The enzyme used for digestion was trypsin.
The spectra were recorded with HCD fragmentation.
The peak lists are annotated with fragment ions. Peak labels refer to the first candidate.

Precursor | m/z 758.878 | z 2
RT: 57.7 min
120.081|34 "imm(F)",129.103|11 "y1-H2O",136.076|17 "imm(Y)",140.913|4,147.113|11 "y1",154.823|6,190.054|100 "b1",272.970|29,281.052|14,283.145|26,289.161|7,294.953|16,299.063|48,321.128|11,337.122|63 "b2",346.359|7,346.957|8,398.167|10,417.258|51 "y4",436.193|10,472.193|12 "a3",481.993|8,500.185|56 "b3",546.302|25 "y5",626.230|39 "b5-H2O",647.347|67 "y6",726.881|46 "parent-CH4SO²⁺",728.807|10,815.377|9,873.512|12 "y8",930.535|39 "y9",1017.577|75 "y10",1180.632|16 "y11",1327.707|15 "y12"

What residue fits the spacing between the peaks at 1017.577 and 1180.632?
gap=163.055; residue=tyrosine (Y); residue mass=163.063

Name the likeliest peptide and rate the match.
[+42.0106]-M[+15.9949]FYSGLLTEGGRK
Confidence: high

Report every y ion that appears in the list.
y1, y4, y5, y6, y8, y9, y10, y11 and y12.